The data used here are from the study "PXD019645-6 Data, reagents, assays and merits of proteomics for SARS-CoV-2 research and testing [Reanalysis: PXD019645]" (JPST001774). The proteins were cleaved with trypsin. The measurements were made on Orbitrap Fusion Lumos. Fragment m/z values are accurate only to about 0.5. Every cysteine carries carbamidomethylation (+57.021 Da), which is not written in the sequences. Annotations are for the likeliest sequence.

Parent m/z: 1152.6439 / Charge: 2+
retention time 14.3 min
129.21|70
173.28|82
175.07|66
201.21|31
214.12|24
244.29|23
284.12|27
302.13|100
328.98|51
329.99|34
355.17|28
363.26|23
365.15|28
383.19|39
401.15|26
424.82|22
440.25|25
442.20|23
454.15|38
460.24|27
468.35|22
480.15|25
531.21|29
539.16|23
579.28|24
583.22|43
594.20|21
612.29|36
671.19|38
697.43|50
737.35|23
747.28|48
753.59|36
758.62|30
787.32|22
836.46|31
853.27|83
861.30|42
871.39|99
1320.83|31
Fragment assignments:
175.07	y1
460.24	y4
531.21	y5
747.28	y7
1320.83	y12
201.21	b2
302.13	b3
401.15	b4
871.39	b8
442.20	y4-H2O
284.12	b3-H2O
383.19	b4-H2O
612.29	b6-H2O
173.28	a2
Top candidate: TVTVNDKLILPYSLSEAITAR
Confidence: secure
Theoretical neutral mass: 2303.2737 Da
Matched intensity: 43%
Bond coverage: 9 of 20
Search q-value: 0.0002
Observed mass: 2303.273 Da